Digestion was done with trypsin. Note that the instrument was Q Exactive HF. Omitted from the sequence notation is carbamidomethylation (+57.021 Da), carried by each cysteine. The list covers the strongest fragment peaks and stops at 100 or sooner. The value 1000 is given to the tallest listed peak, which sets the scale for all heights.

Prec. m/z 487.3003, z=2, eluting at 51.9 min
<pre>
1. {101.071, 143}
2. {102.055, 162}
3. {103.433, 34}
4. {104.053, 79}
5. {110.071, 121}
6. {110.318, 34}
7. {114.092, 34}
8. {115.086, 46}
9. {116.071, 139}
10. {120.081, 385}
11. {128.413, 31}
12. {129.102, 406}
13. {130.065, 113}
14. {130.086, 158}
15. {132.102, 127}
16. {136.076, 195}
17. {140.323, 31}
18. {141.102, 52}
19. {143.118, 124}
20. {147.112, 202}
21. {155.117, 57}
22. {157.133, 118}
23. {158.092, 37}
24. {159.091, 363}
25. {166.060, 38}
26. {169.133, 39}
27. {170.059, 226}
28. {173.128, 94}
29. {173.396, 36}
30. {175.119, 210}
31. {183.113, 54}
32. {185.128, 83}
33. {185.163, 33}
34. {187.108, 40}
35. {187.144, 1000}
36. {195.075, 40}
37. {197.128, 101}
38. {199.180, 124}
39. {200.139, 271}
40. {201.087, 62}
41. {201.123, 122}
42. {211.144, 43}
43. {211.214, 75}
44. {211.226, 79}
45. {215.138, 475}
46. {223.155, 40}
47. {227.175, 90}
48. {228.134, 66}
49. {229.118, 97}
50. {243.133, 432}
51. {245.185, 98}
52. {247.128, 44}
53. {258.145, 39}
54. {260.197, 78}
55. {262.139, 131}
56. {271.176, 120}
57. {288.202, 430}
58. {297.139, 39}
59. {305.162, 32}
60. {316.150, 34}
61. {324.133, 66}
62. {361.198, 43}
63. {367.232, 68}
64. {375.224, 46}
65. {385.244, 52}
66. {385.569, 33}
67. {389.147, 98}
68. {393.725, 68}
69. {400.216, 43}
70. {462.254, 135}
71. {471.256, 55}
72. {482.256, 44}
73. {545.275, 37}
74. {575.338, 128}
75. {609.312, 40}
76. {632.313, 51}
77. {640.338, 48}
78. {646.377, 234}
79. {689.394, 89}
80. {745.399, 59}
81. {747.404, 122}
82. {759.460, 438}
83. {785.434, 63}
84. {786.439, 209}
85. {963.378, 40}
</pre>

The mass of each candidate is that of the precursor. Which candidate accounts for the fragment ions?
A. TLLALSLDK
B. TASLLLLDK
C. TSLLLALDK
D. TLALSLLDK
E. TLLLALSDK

The answer is A, TLLALSLDK.

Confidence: almost certain
Annotated peaks: y1 at 147.112, y2 at 262.139, y3 at 375.224, y4 at 462.254, y5 at 575.338, y6 at 646.377, y7 at 759.460, b2 at 215.138, y1-H2O at 129.102, y1-NH3 at 130.086, b2-H2O at 197.128, a2 at 187.144, internal SLD at 316.150, internal LALS at 385.244